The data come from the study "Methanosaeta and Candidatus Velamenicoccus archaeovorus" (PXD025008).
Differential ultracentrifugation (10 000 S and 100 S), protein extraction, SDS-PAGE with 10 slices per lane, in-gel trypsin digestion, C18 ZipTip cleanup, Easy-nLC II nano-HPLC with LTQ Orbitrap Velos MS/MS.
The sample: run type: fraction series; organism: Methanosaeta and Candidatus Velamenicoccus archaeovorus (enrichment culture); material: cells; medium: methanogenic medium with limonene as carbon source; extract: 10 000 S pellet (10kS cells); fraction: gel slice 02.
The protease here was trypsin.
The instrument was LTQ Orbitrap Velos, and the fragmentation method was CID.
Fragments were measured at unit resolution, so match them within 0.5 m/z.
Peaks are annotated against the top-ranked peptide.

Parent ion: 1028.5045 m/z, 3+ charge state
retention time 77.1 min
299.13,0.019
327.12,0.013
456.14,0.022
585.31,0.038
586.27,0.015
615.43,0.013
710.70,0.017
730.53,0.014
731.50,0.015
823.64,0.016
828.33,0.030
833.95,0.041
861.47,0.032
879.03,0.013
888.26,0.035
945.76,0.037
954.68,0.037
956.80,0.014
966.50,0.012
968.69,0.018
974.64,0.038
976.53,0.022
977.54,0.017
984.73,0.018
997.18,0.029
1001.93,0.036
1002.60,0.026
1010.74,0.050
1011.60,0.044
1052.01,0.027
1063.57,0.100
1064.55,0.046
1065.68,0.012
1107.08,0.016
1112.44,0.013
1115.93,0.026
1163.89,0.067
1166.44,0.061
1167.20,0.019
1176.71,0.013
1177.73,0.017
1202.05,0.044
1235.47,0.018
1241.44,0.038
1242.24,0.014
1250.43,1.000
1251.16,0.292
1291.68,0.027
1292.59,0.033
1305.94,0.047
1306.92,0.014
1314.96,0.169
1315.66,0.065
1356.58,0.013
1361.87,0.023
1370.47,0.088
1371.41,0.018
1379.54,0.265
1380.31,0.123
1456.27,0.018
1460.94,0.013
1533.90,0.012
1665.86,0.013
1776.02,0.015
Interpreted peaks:
* 861.47 = y7
* 976.53 = y8 +D
* 1063.57 = y9 +S
* 1052.01 = y18++
* 1115.93 = y19++ +Q
* 1166.44 = y20++ +T
* 1202.05 = y21++ +A
* 1250.43 = y22++ +P
* 833.95 = y22+++
* 1314.96 = y23++ +E
* 1379.54 = y24++ +E
* 456.14 = b3 +YYE
* 585.31 = b4 +E
* 954.68 = b16++
* 1241.44 = y22-H2O++
* 1305.94 = y23-H2O++
* 1370.47 = y24-H2O++
* 1292.59 = b11-NH3
* 586.27 = b4 M+1
Suggested sequence: YYEEPATQVLDEIIKDISDMDIEVVR (prob. 0.99)
Precursor mass error: -4.5 ppm | Explained intensity: 60% | Cleavages seen: 11 of 25 | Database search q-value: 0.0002 | Measured neutral mass: 3082.492 Da | Order not shown by the fragments: V9-D16, M20-R26